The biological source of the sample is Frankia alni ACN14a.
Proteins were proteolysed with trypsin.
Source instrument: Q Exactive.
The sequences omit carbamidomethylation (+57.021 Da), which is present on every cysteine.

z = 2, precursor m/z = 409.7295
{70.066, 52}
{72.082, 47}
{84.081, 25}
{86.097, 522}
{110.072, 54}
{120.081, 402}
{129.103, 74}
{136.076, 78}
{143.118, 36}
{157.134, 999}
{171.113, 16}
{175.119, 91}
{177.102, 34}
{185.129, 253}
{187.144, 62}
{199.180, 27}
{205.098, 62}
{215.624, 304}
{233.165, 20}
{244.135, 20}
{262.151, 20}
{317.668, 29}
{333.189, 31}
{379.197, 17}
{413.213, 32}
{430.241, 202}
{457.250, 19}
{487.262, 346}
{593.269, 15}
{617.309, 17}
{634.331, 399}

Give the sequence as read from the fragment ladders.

In neutral form, the 2+ precursor at m/z 409.7295 has a mass of 817.444 Da.

For the y series, read from the C-terminus and start from water plus a proton (19.018):
y1 175.119: +156.101 = R
y2 262.151: +87.032 = S
y3 333.189: +71.038 = A
y4 430.241: +97.052 = P
y5 487.262: +57.021 = G
y6 634.331: +147.069 = F
Mass difference, last y ion to MH+: 184.12 = maybe A + L/I; order not shown

Putting the steps together: [184.12 Da]FGPASR. This is not a full sequence.

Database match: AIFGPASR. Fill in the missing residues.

184.12: AI, 184.121 by calculation
Its calculated mass is 817.445 Da, and the precursor gives 817.444.

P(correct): 0.99
Fragment ions: {"70.07": "immonium P", "86.10": "immonium L/I", "120.08": "immonium F", "157.13": "a2", "175.12": "y1", "177.10": "internal FG-CO", "185.13": "b2", "205.10": "internal FG", "215.62": "y4^2", "244.14": "y5^2", "262.15": "y2", "317.67": "y6^2", "333.19": "y3", "413.21": "y4-NH3", "430.24": "y4", "487.26": "y5", "617.31": "y6-NH3", "634.33": "y6"}